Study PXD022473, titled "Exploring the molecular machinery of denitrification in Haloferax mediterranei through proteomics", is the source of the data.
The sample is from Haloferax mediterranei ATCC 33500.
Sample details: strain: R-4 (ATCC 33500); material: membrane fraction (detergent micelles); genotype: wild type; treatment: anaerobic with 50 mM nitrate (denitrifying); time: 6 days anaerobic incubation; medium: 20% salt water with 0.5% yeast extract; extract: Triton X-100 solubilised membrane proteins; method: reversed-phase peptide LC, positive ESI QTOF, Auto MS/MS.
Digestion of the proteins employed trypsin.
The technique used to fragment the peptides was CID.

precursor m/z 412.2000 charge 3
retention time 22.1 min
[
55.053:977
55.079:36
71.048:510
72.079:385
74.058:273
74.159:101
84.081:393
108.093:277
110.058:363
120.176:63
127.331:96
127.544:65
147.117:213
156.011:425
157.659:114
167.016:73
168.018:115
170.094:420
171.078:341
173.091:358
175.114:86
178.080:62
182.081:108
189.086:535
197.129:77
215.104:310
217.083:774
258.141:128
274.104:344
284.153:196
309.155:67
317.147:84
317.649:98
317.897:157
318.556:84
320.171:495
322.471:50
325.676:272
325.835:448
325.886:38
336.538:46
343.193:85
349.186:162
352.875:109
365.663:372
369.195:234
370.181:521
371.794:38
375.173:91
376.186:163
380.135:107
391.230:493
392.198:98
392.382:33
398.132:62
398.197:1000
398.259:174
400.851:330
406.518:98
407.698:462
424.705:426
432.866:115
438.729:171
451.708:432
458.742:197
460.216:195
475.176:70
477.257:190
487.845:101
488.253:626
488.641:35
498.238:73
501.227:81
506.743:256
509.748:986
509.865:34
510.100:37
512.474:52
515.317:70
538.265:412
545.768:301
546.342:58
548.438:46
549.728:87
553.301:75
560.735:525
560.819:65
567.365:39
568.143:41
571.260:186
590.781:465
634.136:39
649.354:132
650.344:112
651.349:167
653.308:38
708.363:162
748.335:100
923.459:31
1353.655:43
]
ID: TDVK[Carbamyl]DFHSSR
Probability: 90%
Modified residues: carbamylation on K4; Molecular formula: C51H79N17O19; Monoisotopic mass: 1233.5738 Da; Precursor error: +3.5 ppm; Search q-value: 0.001; Measured neutral mass: 1233.578 Da; Order taken from the database: T1-D2, D5-F6, S8-R10
Peak annotations:
y3 349.186
y6 748.335
y7^2 460.216
y8^2 509.748
b2 217.083
b6^2 375.173
y6-18^2 365.663
y7-17^2 451.708
a2 189.086
p-17^3 406.518
Imm-V 72.079